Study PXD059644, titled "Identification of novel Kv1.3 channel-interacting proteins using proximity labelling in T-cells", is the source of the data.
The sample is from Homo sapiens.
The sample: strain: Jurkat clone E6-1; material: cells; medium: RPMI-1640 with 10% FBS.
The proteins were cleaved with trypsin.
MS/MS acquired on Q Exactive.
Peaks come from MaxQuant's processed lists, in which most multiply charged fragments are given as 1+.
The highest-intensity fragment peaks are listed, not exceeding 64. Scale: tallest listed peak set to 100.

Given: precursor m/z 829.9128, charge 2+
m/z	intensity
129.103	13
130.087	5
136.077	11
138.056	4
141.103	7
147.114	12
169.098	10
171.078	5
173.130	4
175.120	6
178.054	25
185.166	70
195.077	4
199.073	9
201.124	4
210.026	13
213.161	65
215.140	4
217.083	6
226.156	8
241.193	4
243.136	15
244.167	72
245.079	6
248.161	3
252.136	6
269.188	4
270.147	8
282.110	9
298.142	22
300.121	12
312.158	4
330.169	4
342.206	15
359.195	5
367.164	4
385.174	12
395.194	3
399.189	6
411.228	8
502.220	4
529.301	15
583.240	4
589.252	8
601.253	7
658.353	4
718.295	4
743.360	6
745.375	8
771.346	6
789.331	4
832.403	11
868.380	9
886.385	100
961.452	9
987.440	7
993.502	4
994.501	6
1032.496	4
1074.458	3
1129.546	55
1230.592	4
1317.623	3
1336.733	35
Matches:
1. VLESTPAESSEGLDPK: almost certain, 99%
PTMs: none
Calculated monoisotopic mass: 1657.8047 Da
Intensity explained: 61%
Backbone bonds with an ion: 13 of 15
Protein's organism: Homo sapiens
Order taken from the database: V1-L2, G12-L13
Peak labels: y1 = 147.11, y2 = 244.17, y3 = 359.20, y5 = 529.30, y6 = 658.35, y7 = 745.38, y8 = 832.40, y9 = 961.45, y10 = 1032.50, y11 = 1129.55, y12 = 1230.59, y13 = 1317.62, b2 = 213.16, b3 = 342.21, y1-H2O = 129.10, y1-NH3 = 130.09, y2-H2O = 226.16, b4-H2O = 411.23, a2 = 185.17, internal-PA-CO = 141.10, internal-PA = 169.10, internal-ES-H2O = 199.07, internal-LE-CO = 215.14, internal-ES = 217.08, internal-LE = 243.14, internal-TPA-H2O = 252.14, internal-TPA = 270.15, internal-PAE = 298.14, internal-LES-H2O = 312.16, internal-LES = 330.17, internal-PAES = 385.17, internal-TPAE = 399.19, internal-PAESSE = 601.25